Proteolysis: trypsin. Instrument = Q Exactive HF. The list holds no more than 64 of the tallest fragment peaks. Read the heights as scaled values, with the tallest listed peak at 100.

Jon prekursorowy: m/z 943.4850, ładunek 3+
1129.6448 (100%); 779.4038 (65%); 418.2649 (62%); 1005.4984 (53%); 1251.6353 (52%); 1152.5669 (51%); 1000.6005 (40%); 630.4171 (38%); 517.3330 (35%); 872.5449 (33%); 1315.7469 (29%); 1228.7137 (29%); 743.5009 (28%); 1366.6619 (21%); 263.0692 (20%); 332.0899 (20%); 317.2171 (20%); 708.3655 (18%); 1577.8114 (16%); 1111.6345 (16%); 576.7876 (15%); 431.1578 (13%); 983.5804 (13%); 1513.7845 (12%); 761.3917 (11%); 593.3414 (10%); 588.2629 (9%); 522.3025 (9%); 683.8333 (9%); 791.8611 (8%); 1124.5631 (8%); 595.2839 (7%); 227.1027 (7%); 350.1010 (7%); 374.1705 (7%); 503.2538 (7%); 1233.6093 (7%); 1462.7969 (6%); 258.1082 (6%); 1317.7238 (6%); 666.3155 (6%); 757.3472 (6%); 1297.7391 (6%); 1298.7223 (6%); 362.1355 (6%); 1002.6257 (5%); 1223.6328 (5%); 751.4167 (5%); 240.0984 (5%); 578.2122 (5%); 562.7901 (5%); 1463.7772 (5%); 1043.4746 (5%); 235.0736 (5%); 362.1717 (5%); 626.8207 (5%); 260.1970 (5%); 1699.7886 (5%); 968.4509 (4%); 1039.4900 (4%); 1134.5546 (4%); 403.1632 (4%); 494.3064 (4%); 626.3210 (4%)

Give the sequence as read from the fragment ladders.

The precursor ion (m/z 943.4850, charge 3+) has a neutral mass of 2827.433 Da.

y ladder (C-terminus first), start = water + proton (19.018):
y2 260.1970: +241.1792 = a gap consistent with K + L/I
y3 317.2171: +57.0201 = G
y4 418.2649: +101.0478 = T
y5 517.3330: +99.0681 = V
y6 630.4171: +113.0841 = L/I
y7 743.5009: +113.0838 = L/I
y8 872.5449: +129.0440 = E
y9 1000.6005: +128.0556 = Q
y10 1129.6448: +129.0443 = E
y11 1228.7137: +99.0689 = V
y12 1315.7469: +87.0332 = S
y14 1577.8114: +262.0645 = a gap consistent with D + M(+15.99), or M + M
Interval from the last y ion to the full peptide (MH+): 1250.63 = unidentified residues

Beginning at a proton (1.007), read the b ions from the N-terminus:
b ion 522.3025: +521.2952 = unidentified residues
b ion 593.3414: +71.0389 = A
b ion 708.3655: +115.0241 = D
b ion 779.4038: +71.0383 = A
b ion 1005.4984: +226.0946 = a gap consistent with E + P
b ion 1152.5669: +147.0685 = F
b ion 1251.6353: +99.0684 = V
b ion 1366.6619: +115.0266 = D
b ion 1699.7886: +333.1267 = a gap consistent with M(+15.99) + W

From b 1366.6619, y 1315.7469 and the neutral mass: 147.04 = M(+15.99)

Together the steps give {521.2952}ADA{226.0946}FVDM[Oxidation]SVEQELLVTG{241.1792}, with each open stretch written as its mass. L is written for L/I.

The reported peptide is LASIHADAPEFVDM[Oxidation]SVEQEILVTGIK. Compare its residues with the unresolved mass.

521.2952 Da is LASIH, whose residues add up to 521.296.
226.0946 Da is PE, whose residues add up to 226.095.
241.1792 Da is IK, whose residues add up to 241.179.
Whole peptide: calculated 2827.431 Da, measured 2827.433.

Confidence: 99%
Explained peaks: y2 at 260.1970, y3 at 317.2171, y4 at 418.2649, y5 at 517.3330, y6 at 630.4171, y7 at 743.5009, y8 at 872.5449, y9 at 1000.6005, y10 at 1129.6448, y11 at 1228.7137, y12 at 1315.7469, y14 at 1577.8114, b5 at 522.3025, b6 at 593.3414, b7 at 708.3655, b8 at 779.4038, b10 at 1005.4984, b10++ at 503.2538, b11 at 1152.5669, b11++ at 576.7876, b12 at 1251.6353, b12++ at 626.3210, b13 at 1366.6619, b13++ at 683.8333, b14++ at 757.3472, b16 at 1699.7886, b19++ at 1043.4746, y9-NH3 at 983.5804, y10-H2O at 1111.6345, y12-H2O at 1297.7391, y12-NH3 at 1298.7223, b8-H2O at 761.3917, b11-H2O at 1134.5546, b15-H2O++ at 791.8611, a5 at 494.3064, a12 at 1223.6328, PE internal at 227.1027, M[Oxidation]S internal at 235.0736, EQ-H2O internal at 240.0984, EQ internal at 258.1082, DM[Oxidation] internal at 263.0692, DM[Oxidation]S-H2O internal at 332.0899, DM[Oxidation]S internal at 350.1010, VDM[Oxidation] internal at 362.1355, FVD internal at 362.1717, PEF internal at 374.1705, PEFVD internal at 588.2629, b12++ isotope at 626.8207